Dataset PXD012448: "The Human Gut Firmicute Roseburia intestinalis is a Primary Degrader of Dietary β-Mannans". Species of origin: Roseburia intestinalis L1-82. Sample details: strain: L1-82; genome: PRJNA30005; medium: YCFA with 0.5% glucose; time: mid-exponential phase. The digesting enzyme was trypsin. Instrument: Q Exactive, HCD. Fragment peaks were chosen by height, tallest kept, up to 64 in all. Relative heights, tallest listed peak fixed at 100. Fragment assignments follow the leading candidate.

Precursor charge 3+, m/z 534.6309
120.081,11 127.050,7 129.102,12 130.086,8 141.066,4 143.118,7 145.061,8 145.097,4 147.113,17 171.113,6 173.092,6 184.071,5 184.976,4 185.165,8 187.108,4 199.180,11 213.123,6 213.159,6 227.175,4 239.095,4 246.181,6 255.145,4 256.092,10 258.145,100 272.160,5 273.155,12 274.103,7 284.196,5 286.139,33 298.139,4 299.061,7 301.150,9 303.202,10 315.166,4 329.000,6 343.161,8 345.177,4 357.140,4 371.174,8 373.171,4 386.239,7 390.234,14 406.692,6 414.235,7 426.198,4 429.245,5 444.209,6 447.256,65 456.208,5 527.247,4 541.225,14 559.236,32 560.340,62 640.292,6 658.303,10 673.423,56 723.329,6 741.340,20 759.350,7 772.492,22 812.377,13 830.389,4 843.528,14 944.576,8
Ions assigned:
258.145 → a2
447.256 → y5
560.340 → y6
673.423 → y7
286.139 → b2
559.236 → b5
772.492 → y8
741.340 → b7-H2O
147.113 → y1
541.225 → b5-H2O
390.234 → y4
843.528 → y9
812.377 → b8-H2O
129.102 → y1-H2O
199.180 → internal LI-CO
658.303 → b6
303.202 → y3
256.092 → internal GTD-H2O
301.150 → internal GSGV
944.576 → y10
145.061 → a1
130.086 → y1-NH3
343.161 → b3
185.165 → internal VL-CO
274.103 → internal GTD
759.350 → b7
143.118 → internal LG-CO
171.113 → internal LG
444.209 → b4
640.292 → b6-H2O
246.181 → y2
213.159 → internal VL
173.092 → internal TA
429.245 → y5-H2O
284.196 → internal AVL
272.160 → y6-NH3(2+)
426.198 → b4-H2O
145.097 → internal TA-CO
830.389 → b8
187.108 → y4-NH3(2+)
315.166 → a3
373.171 → internal GTDV
227.175 → internal LI
Interpretation: (+57.02)-DLGTDVTAVLIGSGVK
Estimated confidence: weak
Runners-up: D(+57.02)LGTDVTAVLIGSGVK, very weak
The doubt is over which residue is modified.
Neutral mass: 1600.871 Da